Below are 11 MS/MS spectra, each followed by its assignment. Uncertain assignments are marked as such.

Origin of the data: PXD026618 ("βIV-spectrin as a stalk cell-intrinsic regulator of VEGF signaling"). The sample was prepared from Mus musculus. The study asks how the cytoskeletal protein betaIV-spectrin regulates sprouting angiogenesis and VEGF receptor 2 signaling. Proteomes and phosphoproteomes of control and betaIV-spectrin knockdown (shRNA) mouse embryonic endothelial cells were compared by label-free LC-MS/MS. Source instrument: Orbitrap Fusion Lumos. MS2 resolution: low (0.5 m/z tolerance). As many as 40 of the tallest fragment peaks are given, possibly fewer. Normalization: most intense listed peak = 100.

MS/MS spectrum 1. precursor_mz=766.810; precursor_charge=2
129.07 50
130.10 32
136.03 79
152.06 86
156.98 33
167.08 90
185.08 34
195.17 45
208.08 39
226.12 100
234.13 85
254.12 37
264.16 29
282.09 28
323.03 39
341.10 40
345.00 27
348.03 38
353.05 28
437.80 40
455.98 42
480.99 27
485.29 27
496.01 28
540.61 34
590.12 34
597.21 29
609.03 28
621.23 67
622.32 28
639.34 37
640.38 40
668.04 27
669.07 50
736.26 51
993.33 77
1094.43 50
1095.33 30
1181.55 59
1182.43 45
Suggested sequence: SS[+79.9663]PSTGSLDSGNESK
Match probability: 85%
Alternatives: S[+79.9663]SPSTGSLDSGNESK (confidence 15%)
These differ only in where the modification sits.
Fragment assignments under the best match: 234.13 [y2], 621.23 [y6], 736.26 [y7], 993.33 [y10], 1094.43 [y11], 1181.55 [y12], 597.21 [b6], 129.07 [y1-18], 156.98 [b2-98], 254.12 [b3-98], 341.10 [b4-98], 622.32 [y6+i], 1095.33 [y11+i], 1182.43 [y12+i]

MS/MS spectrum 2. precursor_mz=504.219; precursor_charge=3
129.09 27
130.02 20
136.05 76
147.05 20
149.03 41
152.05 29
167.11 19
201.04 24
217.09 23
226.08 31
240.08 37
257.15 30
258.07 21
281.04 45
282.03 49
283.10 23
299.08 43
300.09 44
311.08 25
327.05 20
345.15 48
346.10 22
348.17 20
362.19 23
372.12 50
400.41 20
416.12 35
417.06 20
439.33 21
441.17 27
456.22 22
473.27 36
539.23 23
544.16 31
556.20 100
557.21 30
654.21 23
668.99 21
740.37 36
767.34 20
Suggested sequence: SEQQAEALDS[+79.9663]PQK
Match probability: 99%
Fragment assignments: 147.05 [y1], 372.12 [y3], 539.23 [y4], 654.21 [y5], 767.34 [y6], 217.09 [b2], 345.15 [b3], 473.27 [b4], 544.16 [b5], 129.09 [y1-18], 257.15 [y2-18], 441.17 [y4-98], 556.20 [y5-98], 327.05 [b3-18], 456.22 [b4-17], 557.21 [y5-98+i]

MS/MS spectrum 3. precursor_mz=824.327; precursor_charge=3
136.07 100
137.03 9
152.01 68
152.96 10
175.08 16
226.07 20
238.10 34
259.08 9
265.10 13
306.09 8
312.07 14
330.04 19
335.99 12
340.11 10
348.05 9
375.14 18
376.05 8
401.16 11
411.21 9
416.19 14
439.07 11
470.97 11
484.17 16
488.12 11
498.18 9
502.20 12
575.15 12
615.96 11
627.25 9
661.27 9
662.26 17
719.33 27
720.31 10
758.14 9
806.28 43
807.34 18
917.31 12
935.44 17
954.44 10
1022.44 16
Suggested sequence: S[+79.9663]PAYTPQNVDS[+79.9663]ESESGSSIAER
Match probability: 65%
Alternatives: S[+79.9663]PAYT[+79.9663]PQNVDSESESGSSIAER (confidence 30%)
These differ only in where the modification sits.
Fragment assignments under the best match: 175.08 [y1], 375.14 [y3], 488.12 [y4], 575.15 [y5], 662.26 [y6], 719.33 [y7], 806.28 [y8], 935.44 [y9], 1022.44 [y10], 265.10 [b2], 335.99 [b3], 238.10 [b3-98], 401.16 [b4-98], 502.20 [b5-98], 136.07 [imm Y], 720.31 [y7+i], 807.34 [y8+i]

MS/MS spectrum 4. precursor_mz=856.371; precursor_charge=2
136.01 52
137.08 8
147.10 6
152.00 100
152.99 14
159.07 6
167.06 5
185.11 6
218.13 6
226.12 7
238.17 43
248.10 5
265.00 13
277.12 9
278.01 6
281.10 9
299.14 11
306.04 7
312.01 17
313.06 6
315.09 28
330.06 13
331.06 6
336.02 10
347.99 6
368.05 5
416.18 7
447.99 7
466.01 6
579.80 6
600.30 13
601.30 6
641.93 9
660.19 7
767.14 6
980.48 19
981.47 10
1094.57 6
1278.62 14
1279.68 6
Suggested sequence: S[+79.9663]PAPSNPTLS[+79.9663]PSTPAK
Match probability: 95%
Fragment assignments: 147.10 [y1], 218.13 [y2], 315.09 [y3], 416.18 [y4], 600.30 [y6], 767.14 [y7], 265.00 [b2], 336.02 [b3], 980.48 [y10-98], 1094.57 [y11-98], 1278.62 [y13-98], 167.06 [b2-98], 238.17 [b3-98], 601.30 [y6+i]

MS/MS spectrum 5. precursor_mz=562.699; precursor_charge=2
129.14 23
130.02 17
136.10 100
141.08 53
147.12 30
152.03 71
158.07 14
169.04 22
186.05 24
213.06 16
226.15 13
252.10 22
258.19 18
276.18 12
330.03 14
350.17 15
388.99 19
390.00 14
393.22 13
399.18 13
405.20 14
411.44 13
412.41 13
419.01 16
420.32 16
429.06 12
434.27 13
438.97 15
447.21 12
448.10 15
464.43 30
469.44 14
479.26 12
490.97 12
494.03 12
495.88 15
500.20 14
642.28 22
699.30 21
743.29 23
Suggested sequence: ANT[+79.9663]SS[+79.9663]DLEK
Match probability: 35%
Alternatives: ANT[+79.9663]S[+79.9663]SDLEK (confidence 35%); ANTS[+79.9663]S[+79.9663]DLEK (confidence 30%)
These differ only in where the modification sits.
Fragment assignments under the best match: 147.12 [y1], 276.18 [y2], 186.05 [b2], 129.14 [y1-18], 258.19 [y2-18], 169.04 [b2-17], 350.17 [b3-17], 158.07 [a2]

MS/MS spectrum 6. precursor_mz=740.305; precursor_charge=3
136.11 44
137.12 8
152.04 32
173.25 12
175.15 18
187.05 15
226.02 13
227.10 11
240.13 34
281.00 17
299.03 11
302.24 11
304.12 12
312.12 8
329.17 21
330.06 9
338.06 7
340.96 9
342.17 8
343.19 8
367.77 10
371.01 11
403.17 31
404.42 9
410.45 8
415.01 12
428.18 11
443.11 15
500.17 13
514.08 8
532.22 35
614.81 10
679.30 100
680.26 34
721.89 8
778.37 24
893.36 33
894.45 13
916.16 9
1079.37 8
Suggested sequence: GTVAVGDS[+79.9663]EEDGEDVFEVER
Match probability: 95%
Fragment assignments: 175.15 [y1], 304.12 [y2], 403.17 [y3], 532.22 [y4], 679.30 [y5], 778.37 [y6], 893.36 [y7], 1079.37 [y9], 329.17 [b4], 428.18 [b5], 514.08 [y4-18], 240.13 [b3-18], 312.12 [b4-17], 614.81 [b13-98(2+)], 721.89 [b15-98(2+)], 680.26 [y5+i], 894.45 [y7+i]

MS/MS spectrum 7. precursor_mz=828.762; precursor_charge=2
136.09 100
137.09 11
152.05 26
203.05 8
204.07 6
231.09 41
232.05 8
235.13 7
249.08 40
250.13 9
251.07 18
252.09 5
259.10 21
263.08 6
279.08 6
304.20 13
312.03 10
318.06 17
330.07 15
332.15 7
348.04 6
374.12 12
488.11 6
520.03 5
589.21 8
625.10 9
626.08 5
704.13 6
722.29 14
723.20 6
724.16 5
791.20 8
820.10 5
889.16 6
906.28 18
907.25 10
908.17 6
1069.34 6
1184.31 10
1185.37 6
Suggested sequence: EFDYDS[+79.9663]PHGLDS[+79.9663]D
Match probability: 95%
Fragment assignments: 203.05 [y2-98], 318.06 [y3-98], 488.11 [y5-98], 625.10 [y6-98], 722.29 [y7-98], 889.16 [y8-98], 259.10 [b2-18], 374.12 [b3-18], 249.08 [a2], 906.28 [a7], 136.09 [imm Y], 626.08 [y6-98+i]

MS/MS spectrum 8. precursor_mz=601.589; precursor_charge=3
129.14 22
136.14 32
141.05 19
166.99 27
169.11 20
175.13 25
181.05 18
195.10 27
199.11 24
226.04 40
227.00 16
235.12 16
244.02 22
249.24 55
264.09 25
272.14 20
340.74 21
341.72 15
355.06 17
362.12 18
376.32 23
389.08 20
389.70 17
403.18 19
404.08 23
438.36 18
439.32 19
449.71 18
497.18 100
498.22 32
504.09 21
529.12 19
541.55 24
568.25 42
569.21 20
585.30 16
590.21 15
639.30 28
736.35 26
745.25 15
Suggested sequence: ENPPS[+79.9663]PPTS[+79.9663]PAAPQPR
Match probability: 85%
Alternatives: ENPPSPPT[+79.9663]S[+79.9663]PAAPQPR (confidence 5%)
These differ only in where the modification sits.
Fragment assignments under the best match: 175.13 [y1], 272.14 [y2], 497.18 [y4], 249.24 [y4(2+)], 568.25 [y5], 639.30 [y6], 736.35 [y7], 244.02 [b2], 403.18 [y8-98(2+)], 226.04 [b2-18], 498.22 [y4+i], 569.21 [y5+i]

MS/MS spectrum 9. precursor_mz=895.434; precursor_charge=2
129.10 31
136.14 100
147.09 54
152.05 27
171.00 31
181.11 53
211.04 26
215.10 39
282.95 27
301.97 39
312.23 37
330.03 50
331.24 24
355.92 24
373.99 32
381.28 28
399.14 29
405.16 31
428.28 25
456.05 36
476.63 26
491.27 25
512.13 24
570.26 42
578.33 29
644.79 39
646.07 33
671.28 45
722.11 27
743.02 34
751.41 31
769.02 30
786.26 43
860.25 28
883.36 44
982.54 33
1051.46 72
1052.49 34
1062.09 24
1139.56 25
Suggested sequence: ELPTLSPAPDTGLS[+79.9663]PSK
Match probability: 98%
Fragment assignments: 147.09 [y1], 491.27 [y9(2+)], 1052.49 [y10], 129.10 [y1-18], 570.26 [y6-98], 671.28 [y7-98], 786.26 [y8-98], 883.36 [y9-98], 1051.46 [y11-98], 215.10 [a2], 312.23 [a3]

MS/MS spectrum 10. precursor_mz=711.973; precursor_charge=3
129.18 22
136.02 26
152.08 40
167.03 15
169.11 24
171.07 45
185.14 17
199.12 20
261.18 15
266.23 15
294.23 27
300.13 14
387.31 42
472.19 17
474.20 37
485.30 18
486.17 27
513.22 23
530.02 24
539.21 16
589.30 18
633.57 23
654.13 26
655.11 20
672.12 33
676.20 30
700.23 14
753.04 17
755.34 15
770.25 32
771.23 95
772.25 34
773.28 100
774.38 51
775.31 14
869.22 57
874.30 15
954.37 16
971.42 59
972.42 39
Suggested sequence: AADS[+79.9663]DDDVPPVPTPSDGGVNK selected as M+1
Match probability: 99%
Fragment assignments: 261.18 [y2], 474.20 [y5], 589.30 [y6], 676.20 [y7], 773.28 [y8], 387.31 [y8(2+)], 874.30 [y9], 971.42 [y10], 486.17 [y10(2+)], 770.25 [b7], 869.22 [b8], 755.34 [y8-18], 954.37 [y10-17], 672.12 [b7-98], 771.23 [b8-98], 772.25 [b8-98+i], 774.38 [y8+i], 972.42 [y10+i]

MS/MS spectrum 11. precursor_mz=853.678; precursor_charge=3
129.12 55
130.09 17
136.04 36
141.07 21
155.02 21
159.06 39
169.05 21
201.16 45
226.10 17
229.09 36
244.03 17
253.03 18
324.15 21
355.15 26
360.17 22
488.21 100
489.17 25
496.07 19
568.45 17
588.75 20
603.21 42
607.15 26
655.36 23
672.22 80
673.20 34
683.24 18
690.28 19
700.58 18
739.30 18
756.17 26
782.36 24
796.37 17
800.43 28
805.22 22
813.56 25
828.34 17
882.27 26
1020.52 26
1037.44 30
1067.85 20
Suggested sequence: no confident match